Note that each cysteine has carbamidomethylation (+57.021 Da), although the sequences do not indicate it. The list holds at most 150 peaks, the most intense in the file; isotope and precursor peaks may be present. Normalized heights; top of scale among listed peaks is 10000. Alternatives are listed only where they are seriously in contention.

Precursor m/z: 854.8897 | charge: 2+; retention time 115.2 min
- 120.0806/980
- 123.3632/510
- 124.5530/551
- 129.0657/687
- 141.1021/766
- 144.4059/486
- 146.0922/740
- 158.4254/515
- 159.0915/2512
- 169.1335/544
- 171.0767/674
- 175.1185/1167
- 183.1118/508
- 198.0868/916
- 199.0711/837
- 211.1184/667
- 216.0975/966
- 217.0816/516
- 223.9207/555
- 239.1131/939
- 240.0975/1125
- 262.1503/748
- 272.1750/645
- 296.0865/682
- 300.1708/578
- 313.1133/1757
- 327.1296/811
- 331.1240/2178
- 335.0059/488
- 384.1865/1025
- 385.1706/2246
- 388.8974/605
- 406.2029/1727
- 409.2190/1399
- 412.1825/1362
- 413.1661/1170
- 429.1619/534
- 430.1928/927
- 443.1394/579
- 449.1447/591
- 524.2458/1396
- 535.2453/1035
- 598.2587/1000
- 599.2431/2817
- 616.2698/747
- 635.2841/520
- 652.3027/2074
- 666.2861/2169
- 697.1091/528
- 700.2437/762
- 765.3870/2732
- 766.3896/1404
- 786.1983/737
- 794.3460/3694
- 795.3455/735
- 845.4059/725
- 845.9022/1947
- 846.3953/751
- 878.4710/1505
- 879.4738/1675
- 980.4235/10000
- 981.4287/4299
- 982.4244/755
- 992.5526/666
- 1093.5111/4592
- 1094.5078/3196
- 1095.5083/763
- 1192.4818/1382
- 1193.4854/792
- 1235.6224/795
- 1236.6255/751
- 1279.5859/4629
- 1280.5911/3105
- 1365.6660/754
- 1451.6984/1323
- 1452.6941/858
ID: QSDVWIWQMEGSSR
ID confidence: high, 99%
Modifications: none; Molecular formula: C74H109N21O24S; Calculated mass: 1707.7675 Da; Precursor mass error: -1.6 ppm; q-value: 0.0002; Taxon: Sparus aurata; Neutral mass: 1707.765 Da; Residues the ladder does not order: Q1-S2, G11-S12
Peak annotations: y1 = 175.12, y2 = 262.15, y4 = 406.20, y5 = 535.25, y6 = 666.29, y7 = 794.35, y8 = 980.42, y9 = 1093.51, y10 = 1279.59, b2 = 216.10, b3 = 331.12, b4 = 430.19, b5 = 616.27, b2-H2O = 198.09, b2-NH3 = 199.07, b3-H2O = 313.11, b4-H2O = 412.18, b4-NH3 = 413.17, b5-H2O = 598.26, b5-NH3 = 599.24, int WI-CO = 272.18, int WI = 300.17, immonium W = 159.09, y7 13C = 795.35, y8 13C = 981.43, y8 13C2 = 982.42, y9 13C = 1094.51, y9 13C2 = 1095.51, y10 13C = 1280.59

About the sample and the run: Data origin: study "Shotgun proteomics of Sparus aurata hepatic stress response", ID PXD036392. Organism: Sparus aurata. Digestion was done with trypsin. Analysis was carried out on Q Exactive.